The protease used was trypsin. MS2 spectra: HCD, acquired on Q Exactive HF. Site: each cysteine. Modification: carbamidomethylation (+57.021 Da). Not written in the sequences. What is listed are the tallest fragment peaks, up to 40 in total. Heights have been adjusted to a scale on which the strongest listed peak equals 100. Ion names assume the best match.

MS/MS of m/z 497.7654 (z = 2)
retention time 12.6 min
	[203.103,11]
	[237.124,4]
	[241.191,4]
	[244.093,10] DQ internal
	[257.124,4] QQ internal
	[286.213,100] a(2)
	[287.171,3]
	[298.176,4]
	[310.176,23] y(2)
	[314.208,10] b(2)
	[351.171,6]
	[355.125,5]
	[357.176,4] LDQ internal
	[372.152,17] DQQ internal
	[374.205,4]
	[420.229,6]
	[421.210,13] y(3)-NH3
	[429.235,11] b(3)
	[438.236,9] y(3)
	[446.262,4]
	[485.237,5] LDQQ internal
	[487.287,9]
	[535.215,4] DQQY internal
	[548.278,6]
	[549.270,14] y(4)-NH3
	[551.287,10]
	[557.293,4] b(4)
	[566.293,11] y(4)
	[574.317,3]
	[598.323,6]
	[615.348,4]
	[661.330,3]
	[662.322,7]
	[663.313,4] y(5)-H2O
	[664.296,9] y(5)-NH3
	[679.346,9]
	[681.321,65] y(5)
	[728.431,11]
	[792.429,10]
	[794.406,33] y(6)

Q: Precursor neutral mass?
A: Applying (m/z − 1.00728) × 2 yields 993.516 Da.

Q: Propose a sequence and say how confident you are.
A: K(+72.02)LDQQYK
Probability: 90%

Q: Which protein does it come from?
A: Sin3 histone deacetylase corepressor complex component SDS3 (SUDS3, Q9H7L9), residues 101 to 107.

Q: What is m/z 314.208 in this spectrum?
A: m/z 314.208 is b(2): the first 2 residues (KL), charge 1+.

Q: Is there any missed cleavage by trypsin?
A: No site was missed.